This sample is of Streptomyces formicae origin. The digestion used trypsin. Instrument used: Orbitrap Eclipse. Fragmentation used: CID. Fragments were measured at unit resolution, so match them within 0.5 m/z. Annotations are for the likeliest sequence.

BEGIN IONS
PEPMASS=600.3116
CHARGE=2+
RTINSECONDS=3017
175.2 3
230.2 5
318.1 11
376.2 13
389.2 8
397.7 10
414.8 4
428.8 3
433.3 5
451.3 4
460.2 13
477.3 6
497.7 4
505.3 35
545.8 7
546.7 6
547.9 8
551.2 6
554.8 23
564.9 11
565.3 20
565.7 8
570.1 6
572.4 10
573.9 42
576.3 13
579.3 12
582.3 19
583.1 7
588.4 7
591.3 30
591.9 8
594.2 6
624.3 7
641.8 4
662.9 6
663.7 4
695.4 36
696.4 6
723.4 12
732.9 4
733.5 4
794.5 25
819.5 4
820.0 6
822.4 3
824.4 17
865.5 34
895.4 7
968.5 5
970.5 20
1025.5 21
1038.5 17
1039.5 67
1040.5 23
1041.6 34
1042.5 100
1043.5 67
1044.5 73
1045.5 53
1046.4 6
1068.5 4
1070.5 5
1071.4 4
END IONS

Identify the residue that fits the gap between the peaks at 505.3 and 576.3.
The spacing comes out at 71.0. That corresponds to alanine (A), residue mass 71.0.

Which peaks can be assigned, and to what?
175.2 = y1, 624.3 = y5, 695.4 = y6, 824.4 = y7, 376.2 = b1, 505.3 = b2, 576.3 = b3, 723.4 = b4, 794.5 = b5, 865.5 = b6, 1025.5 = b7, 318.1 = y2-NH3, 389.2 = y3-NH3, 460.2 = y4-NH3, 591.3 = precursor-H2O++, 696.4 = y6 isotope

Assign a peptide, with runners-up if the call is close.
[TMTpro]-AEAFAAC[Carbamidomethyl]R (firm)